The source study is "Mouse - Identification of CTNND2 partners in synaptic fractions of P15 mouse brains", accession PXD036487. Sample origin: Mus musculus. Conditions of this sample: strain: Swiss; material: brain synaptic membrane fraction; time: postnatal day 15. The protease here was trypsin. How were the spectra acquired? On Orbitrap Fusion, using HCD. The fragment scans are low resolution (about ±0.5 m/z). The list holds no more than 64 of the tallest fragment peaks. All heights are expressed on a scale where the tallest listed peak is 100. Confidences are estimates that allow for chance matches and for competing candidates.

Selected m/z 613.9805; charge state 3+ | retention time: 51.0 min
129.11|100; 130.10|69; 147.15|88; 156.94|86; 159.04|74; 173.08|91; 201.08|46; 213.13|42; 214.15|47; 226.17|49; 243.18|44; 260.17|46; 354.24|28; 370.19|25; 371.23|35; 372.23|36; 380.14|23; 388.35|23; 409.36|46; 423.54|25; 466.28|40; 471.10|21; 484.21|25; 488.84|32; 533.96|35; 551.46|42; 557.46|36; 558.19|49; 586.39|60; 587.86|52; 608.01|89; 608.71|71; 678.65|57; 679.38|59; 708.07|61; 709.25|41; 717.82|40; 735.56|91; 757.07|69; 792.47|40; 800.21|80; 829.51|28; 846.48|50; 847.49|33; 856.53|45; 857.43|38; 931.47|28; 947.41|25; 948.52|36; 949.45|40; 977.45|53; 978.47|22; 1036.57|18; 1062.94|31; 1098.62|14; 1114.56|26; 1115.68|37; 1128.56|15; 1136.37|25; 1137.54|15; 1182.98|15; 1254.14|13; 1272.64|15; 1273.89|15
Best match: QELINQHMSQIEELK
Estimated probability: 0.99
Other candidates: none
Elemental formula: C78H130N22O27S
Theoretical neutral mass: 1838.9196 Da
Backbone bonds with an ion: 9 of 14
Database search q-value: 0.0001
Source protein: A-kinase anchor protein 9 (Akap9, Q70FJ1)
Protein positions: 429-443
Protein's organism: Mus musculus
Neutral mass: 1838.920 Da
Order not shown by the fragments: E2-L3, N5-Q6, Q10-E13
Labelled peaks:
129.11: y1-H2O
147.15: y1
260.17: y2
354.24: b3-NH3
371.23: b3
380.14: y6^2+
423.54: y7^2+ or b7-H2O^2+
484.21: b4
558.19: y9^2+
608.01: prec-H2O^3+
678.65: y11^2+
735.56: y12^2+
829.51: y7-NH3
846.48: y7
856.53: y14^2+
977.45: y8
978.47: y8 M+1
1114.56: y9